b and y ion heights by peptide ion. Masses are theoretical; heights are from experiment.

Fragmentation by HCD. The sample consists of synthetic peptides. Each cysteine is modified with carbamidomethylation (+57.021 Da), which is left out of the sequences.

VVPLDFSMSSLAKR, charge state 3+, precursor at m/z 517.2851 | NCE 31
```text
175.119|0.11 y1
187.629|0.01 y3^2+
199.144|0.27 b2
244.171|0.03 y4^2+
287.687|0.04 y5^2+
296.197|0.01 b3
303.214|0.06 y2
331.203|0.07 y6^2+
374.251|0.20 y3
396.723|0.04 y7^2+
440.239|0.11 y8^2+
487.335|0.11 y4
513.774|0.21 y9^2+
571.287|0.62 y10^2+
574.367|0.21 y5
627.829|0.41 y11^2+
661.399|0.41 y6
676.356|1.00 y12^2+
725.890|0.01 y13^2+
792.440|0.20 y7
879.472|0.33 y8
1026.540|0.18 y9
1141.567|0.33 y10
1254.651|0.08 y11
```

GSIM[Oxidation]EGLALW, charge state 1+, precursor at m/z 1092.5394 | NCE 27
```text
205.097|0.04 y1
258.145|0.05 b3
318.181|0.09 y2
405.180|0.18 b4
534.223|0.15 b5
591.244|0.19 b6
688.366|0.14 y6
704.328|0.42 b7
775.365|1.00 b8
835.402|0.09 y7
888.450|0.68 b9
```

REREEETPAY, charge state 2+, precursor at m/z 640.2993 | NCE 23
```text
182.081|0.16 y1
286.151|0.29 b2
350.171|0.86 y3
415.194|0.34 b6^2+
451.219|0.36 y4
465.717|1.00 b7^2+
549.762|0.78 b9^2+
571.295|0.27 b4
700.337|0.27 b5
829.380|0.36 b6
994.448|0.27 y8
```

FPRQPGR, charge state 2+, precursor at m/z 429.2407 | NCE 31
```text
175.119|0.88 y1
232.140|0.08 y2
245.128|0.10 b2
265.148|0.05 b4^2+
307.180|0.30 y5^2+
329.193|0.77 y3
355.706|1.00 y6^2+
401.230|0.35 b3
457.252|0.71 y4
529.288|0.31 b4
613.353|0.06 y5
683.362|0.63 b6
```

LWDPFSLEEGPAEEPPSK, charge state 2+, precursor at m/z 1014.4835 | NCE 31
```text
147.113|0.02 y1
234.145|0.02 y2
300.171|0.13 b2
331.198|0.11 y3
415.198|0.18 b3
428.250|1.00 y4
512.250|0.02 b4
557.293|0.11 y5
659.319|0.02 b5
685.328|0.02 y13^2+
686.336|0.05 y6
746.351|0.04 b6
757.373|0.01 y7
758.862|0.01 y14^2+
807.388|0.17 y15^2+
854.425|0.17 y8
859.435|0.05 b7
864.902|0.01 y16^2+
911.447|0.30 y9
988.477|0.03 b8
1040.490|0.16 y10
1117.520|0.02 b9
1169.532|0.21 y11
1174.542|0.01 b10
1282.616|0.09 y12
1369.648|0.10 y13
1516.717|0.02 y14
1613.769|0.05 y15
1728.796|0.02 y16
```

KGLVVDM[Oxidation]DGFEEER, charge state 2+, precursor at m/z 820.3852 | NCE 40
```text
175.119|0.48 y1
186.124|0.16 b2
299.208|0.33 b3
304.162|0.42 y2
398.276|0.41 b4
433.204|0.19 y3
497.345|0.11 b5
562.247|0.07 y4
612.372|0.04 b6
709.315|0.05 y5
766.337|1.00 y6
881.364|0.16 y7
1028.399|0.04 y8
1143.426|0.04 y9
1242.494|0.04 y10
```